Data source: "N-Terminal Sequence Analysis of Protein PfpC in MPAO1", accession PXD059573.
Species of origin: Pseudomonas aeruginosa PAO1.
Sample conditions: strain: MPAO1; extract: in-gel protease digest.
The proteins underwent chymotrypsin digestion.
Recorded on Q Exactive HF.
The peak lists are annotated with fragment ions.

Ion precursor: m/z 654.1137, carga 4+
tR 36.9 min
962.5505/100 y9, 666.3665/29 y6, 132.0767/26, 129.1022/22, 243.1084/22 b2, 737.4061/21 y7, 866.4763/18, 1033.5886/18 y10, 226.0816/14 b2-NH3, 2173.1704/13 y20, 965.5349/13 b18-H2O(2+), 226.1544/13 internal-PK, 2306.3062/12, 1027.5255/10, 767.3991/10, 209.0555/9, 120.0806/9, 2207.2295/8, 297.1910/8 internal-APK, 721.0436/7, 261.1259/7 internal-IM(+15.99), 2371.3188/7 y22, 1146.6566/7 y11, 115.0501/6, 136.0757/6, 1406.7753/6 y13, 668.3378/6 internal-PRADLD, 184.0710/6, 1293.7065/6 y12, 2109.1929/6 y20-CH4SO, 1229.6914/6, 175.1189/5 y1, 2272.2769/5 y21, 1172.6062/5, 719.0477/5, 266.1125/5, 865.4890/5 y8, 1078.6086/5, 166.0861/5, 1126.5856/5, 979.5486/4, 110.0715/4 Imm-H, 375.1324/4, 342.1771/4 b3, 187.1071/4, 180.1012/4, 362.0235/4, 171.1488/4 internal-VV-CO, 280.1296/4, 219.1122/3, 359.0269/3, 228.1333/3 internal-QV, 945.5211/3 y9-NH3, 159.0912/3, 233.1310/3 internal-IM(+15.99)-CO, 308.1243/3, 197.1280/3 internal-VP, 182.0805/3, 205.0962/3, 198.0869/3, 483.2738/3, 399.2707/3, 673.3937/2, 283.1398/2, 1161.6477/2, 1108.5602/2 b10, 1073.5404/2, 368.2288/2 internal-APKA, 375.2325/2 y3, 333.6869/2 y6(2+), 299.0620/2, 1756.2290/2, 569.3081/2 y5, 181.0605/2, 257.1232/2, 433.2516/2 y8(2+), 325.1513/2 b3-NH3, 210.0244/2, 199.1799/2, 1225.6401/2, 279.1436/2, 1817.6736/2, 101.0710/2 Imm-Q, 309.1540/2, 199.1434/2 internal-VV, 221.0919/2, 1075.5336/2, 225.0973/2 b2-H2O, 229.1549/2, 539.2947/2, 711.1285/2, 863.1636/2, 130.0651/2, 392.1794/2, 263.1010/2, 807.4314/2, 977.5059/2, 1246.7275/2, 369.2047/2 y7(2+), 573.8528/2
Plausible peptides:
#1 NQVVPRADLDVIM(+15.99)IAPKAPGHTVR 99%
Modifications: oxidation on M13
Theoretical neutral mass: 2612.4221 Da
Precursor error: +1.4 ppm
Explained intensity: 55%
Cleavages seen: 15 of 23
Protein match: Ketol-acid reductoisomerase (NADP(+)) (ilvC, Q9HVA2)
Position in protein: 114-137
Peptide ends: one end was not made by the enzyme
Stretches of unproven order: N1-Q2, P5-D10, G20-H21, T22-V23